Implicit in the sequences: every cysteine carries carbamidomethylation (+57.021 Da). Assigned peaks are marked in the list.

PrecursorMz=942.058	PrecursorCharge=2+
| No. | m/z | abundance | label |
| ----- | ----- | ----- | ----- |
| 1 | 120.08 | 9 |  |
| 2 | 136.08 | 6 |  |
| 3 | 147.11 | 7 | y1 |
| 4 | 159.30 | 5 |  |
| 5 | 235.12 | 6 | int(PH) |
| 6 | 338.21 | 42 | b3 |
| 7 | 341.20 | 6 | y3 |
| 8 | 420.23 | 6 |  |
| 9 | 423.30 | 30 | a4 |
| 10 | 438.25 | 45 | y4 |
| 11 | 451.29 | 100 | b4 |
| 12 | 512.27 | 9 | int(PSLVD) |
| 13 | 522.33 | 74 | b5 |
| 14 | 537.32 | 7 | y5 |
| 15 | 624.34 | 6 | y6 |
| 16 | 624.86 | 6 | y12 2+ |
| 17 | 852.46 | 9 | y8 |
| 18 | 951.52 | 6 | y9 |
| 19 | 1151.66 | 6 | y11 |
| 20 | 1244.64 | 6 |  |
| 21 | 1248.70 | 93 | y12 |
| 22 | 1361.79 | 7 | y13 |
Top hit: (pyro)-QILLALPSLVDISVPHGK
Posterior probability: 0.99
PTMs: cyclisation to pyroglutamate on the N-terminus; Formula: C88H147N21O24; Calculated monoisotopic mass: 1882.0928 Da; Bond coverage: 12 of 17; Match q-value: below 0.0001; Neutral mass: 1882.101 Da

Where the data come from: The sample originates from Arabidopsis thaliana. Sample conditions: strain: Col-0; genotype: wild type; material: seedlings (cotyledons); treatment: lincomycin; time: 6 days after sowing; extract: soluble protein fraction. The enzyme used for digestion was trypsin. The mass spectrometer was Q Exactive.